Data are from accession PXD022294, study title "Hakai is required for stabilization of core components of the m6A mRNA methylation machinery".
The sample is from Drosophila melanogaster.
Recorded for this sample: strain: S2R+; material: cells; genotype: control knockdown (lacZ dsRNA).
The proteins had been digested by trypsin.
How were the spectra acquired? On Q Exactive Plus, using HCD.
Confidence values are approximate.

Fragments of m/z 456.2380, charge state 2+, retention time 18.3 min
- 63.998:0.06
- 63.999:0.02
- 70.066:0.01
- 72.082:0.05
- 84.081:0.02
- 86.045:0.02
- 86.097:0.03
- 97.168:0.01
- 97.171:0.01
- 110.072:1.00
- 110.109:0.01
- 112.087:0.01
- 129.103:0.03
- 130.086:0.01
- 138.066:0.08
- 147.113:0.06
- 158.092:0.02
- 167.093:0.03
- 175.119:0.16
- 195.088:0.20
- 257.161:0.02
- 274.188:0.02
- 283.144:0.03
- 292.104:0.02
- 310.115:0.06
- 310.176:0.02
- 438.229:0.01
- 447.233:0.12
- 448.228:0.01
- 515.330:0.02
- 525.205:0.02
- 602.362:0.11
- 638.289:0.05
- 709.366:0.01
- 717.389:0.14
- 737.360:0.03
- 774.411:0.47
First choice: HGDSQLVR
ID confidence: very high
Mods: none; Formula: C37H62N14O13; Theoretical neutral mass: 910.4621 Da; Mass error: -0.7 ppm; Matched intensity: 86%; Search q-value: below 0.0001; From protein: DNA damage-binding protein 1 (pic, Q9XYZ5); Position in protein: 327-334
Marked peaks: [(72.08, "immonium V"), (86.10, "immonium L/I"), (110.07, "immonium H"), (112.09, "immonium R-NH3"), (158.09, "y1-NH3"), (167.09, "a2"), (175.12, "y1"), (195.09, "b2"), (257.16, "y2-NH3"), (274.19, "y2"), (292.10, "b3-H2O"), (310.12, "b3"), (447.23, "parent-H2O^2+"), (515.33, "y4"), (525.21, "b5"), (602.36, "y5"), (638.29, "b6"), (709.37, "a7"), (717.39, "y6"), (737.36, "b7"), (774.41, "y7")]